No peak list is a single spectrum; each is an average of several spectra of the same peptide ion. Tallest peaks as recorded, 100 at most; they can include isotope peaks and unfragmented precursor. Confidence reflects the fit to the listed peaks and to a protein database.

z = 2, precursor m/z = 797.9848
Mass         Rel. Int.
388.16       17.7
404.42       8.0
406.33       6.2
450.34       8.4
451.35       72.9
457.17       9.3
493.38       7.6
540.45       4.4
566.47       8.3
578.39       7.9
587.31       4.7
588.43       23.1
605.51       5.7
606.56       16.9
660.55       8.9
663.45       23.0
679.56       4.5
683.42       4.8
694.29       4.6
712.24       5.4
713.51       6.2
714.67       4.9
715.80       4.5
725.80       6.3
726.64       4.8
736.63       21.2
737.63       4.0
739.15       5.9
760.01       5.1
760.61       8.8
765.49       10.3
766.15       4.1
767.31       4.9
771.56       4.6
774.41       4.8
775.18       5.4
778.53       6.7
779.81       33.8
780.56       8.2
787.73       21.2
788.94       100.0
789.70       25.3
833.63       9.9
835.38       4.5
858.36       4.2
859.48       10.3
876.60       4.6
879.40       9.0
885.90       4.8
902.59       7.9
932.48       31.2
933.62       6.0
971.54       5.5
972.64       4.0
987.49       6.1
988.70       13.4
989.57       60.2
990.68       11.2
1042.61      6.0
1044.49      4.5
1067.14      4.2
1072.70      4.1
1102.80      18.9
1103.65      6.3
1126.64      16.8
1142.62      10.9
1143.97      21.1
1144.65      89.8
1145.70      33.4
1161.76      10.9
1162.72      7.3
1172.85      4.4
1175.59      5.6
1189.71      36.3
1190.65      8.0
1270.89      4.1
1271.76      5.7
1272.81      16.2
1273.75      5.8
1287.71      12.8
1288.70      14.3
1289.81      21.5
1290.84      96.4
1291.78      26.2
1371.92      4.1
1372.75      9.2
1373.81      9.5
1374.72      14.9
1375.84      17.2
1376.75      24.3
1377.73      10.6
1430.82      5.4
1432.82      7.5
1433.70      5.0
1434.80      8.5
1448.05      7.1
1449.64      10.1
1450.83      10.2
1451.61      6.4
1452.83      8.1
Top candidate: [iTRAQ8plex]-TSLGPVGLDK[iTRAQ8plex]
Posterior probability: 0.99
Theoretical neutral mass: 1593.9551 Da; Explained intensity: 43%; Organism: Arabidopsis thaliana; Residues the ladder does not order: none
What each peak is:
406.33,b1
451.35,y1
493.38,b2
566.47,y2
578.39,a3
588.43,b3-H2O
663.45,b4
679.56,y3
760.61,b5
788.94,precursor-H2O 2+
859.48,b6
932.48,y6
933.62,y6 M+1
971.54,y7-H2O
989.57,y7
990.68,y7 M+1
1102.80,y8
1103.65,y8 M+1
1126.64,b9-H2O
1144.65,b9
1145.70,b9 M+1
1189.71,y9
1190.65,y9 M+1

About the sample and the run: Sample origin: Arabidopsis thaliana. Precursors were fragmented using CID. Fragments were measured at unit resolution, so match them within 0.5 m/z.